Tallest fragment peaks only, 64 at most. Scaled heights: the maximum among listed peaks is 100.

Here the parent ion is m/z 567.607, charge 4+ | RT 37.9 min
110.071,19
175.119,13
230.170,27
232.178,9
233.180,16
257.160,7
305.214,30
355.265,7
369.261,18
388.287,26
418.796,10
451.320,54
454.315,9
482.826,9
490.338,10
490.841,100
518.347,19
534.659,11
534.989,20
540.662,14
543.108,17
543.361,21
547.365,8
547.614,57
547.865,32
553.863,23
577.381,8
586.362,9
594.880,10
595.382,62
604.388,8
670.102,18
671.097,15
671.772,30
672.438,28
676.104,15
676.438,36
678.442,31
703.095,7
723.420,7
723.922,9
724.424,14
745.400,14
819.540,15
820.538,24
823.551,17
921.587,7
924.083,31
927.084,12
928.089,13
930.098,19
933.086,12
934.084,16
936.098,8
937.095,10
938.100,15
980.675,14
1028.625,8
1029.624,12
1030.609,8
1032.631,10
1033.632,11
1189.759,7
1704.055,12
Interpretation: [TMTpro]-K[TMTpro]VAGAAT[Phospho]PK[TMTpro]K[TMTpro] 99%
Modifications: a TMTpro tag on the N-terminus, a TMTpro tag on K1, phosphorylation on T7, a TMTpro tag on K9 and a TMTpro tag on K10
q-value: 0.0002
Protein's organism: Homo sapiens
Neutral mass: 2266.399 Da
Assigned peaks: 305.21 = whole tag, 369.26 = b1++, 418.80 = b2++, 451.32 = y1, 454.32 = b3++, 482.83 = b4++, 490.84 = y3++, 518.35 = b5++, 543.11 = precursor-H3PO4++++, 543.36 = precursor-H3PO4++++ isotope, 553.86 = b6++, 595.38 = b7-H3PO4++, 980.68 = y3, 1189.76 = b7-H3PO4

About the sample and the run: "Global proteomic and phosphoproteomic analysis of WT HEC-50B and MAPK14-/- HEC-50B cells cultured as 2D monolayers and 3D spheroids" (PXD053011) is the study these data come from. Sample source (organism): Homo sapiens. Sample conditions: strain: HEC-50B; material: cells; time: 12 days culture; extract: phosphopeptides (Fe-NTA enrichment); mixed conditions: wild type and MAPK14 knockout, 2D monolayer and 3D spheroid; fraction: 4. Cleaved with trypsin. How were the spectra acquired? On Orbitrap Exploris 480, using HCD.